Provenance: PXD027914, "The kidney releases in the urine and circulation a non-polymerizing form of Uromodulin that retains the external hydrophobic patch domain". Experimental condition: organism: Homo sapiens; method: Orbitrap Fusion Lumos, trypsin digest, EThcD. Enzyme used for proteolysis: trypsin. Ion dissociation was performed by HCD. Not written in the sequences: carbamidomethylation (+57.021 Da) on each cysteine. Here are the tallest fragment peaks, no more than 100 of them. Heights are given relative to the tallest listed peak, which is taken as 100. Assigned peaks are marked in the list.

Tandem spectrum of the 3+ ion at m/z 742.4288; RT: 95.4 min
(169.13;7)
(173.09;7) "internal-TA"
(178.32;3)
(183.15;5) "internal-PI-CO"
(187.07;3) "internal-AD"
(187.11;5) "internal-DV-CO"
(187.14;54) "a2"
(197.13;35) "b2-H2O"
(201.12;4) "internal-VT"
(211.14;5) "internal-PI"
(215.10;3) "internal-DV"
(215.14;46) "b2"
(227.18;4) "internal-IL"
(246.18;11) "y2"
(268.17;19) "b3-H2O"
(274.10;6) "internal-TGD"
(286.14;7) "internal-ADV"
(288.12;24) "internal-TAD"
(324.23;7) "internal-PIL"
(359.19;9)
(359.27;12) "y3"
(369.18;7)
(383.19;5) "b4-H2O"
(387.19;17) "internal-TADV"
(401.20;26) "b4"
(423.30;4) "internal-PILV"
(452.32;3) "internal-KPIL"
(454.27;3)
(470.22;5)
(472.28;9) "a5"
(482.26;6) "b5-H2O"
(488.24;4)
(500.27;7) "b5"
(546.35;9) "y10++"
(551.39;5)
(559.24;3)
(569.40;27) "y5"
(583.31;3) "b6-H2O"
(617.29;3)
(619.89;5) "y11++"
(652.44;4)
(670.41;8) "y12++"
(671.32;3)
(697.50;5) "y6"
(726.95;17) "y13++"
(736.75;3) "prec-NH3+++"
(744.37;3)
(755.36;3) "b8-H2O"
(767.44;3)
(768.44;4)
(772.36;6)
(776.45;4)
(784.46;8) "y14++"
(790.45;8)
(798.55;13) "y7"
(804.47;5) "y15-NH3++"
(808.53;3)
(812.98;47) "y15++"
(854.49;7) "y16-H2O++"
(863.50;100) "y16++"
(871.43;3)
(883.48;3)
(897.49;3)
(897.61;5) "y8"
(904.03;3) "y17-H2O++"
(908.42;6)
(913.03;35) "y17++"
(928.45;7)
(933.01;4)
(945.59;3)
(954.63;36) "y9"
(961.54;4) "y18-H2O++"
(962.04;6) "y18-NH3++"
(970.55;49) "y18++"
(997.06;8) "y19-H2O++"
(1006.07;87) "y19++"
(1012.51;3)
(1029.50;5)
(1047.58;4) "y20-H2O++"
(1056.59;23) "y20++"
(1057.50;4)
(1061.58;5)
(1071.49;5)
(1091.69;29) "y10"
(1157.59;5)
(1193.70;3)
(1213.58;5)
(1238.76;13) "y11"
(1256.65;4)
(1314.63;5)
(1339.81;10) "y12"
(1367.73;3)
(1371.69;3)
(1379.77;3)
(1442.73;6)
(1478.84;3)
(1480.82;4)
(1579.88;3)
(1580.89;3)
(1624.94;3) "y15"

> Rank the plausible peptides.
LTADVTGDLTFHGVTKPILVK, fairly confident, 90%

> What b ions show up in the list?
b2, b4 and b5.